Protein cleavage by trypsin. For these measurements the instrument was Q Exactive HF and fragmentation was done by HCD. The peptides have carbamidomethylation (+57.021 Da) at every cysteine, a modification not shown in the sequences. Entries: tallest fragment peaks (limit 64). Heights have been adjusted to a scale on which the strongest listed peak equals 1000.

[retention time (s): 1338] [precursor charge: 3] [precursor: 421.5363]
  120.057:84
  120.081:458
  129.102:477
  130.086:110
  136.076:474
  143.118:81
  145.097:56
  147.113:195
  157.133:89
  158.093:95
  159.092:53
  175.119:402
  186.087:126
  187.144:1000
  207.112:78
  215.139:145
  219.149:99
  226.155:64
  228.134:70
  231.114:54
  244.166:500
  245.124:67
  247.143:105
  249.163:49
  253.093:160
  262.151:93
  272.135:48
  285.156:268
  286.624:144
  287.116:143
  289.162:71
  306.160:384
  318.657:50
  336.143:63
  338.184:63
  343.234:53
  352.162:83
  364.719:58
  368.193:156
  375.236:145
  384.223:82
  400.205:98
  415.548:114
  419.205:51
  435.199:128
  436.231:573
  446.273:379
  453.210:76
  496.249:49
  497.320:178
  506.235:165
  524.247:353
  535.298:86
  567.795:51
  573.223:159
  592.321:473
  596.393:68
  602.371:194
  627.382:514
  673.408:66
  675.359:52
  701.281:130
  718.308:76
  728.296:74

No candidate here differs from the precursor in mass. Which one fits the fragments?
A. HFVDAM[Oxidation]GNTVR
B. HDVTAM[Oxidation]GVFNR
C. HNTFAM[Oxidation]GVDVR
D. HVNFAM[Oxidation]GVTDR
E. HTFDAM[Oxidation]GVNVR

The answer is B, HDVTAM[Oxidation]GVFNR.

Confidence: 0.99
Identified fragments:
436.23 → y3
592.32 → y5
120.08 → imm(F)
175.12 → y1
524.25 → b5
506.24 → b5-H2O
253.09 → b2
435.20 → b4-H2O
400.21 → parent-CH4SO+++
158.09 → y1-NH3
535.30 → y4
352.16 → b3
453.21 → b4
728.30 → b7
289.16 → y2
336.14 → b6++
675.36 → y6-CH4SO
419.21 → y3-NH3
496.25 → a5
272.14 → y2-NH3